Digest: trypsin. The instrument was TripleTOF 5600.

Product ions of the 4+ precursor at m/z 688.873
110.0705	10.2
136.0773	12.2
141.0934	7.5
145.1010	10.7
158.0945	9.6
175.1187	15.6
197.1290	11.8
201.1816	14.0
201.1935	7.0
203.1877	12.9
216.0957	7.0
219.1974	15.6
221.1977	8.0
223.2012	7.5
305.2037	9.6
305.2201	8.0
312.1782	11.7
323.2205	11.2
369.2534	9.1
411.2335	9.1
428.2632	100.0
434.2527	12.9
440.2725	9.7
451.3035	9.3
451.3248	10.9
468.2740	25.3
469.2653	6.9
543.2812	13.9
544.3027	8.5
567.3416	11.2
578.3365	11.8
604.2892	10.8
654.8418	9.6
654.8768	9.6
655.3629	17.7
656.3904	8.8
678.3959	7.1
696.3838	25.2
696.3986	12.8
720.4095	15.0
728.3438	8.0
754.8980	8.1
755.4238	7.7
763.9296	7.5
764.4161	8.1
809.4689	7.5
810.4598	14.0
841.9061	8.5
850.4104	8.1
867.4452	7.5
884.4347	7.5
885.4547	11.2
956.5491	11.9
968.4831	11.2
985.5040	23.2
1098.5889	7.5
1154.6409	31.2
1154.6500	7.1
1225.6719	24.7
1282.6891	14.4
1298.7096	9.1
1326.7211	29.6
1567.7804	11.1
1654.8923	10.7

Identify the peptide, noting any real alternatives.
1) (itraq8)-K(itraq8)AC(cam)ADATLSQITNNIDPVGR (very strong)

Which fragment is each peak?
y1-NH3+ 158.0945, y1+ 175.1187, int(PV) 197.1290, int(SQ) 216.0957, b1++ 369.2534, y4-NH3+ 411.2335, y4+ 428.2632, y5+ 543.2812, b7-NH3++ 655.3629, b8++ 720.4095, b9-NH3++ 755.4238, b9++ 763.9296, y14++ 764.4161, y8-NH3+ 867.4452, y17-NH3++ 884.4347, y9-NH3+ 968.4831, y9+ 985.5040, y10+ 1098.5889, b5+ 1154.6409, b6+ 1225.6719, b7+ 1326.7211, b10+ 1654.8923

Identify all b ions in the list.
b1, b5, b6, b7, b8, b9 and b10.

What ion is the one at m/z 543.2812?
Ion: y5+. m/z: 543.2812. Corresponds to the last 5 residues (DPVGR), charge 1+.

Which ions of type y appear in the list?
y1, y4, y5, y9, y10 and y14.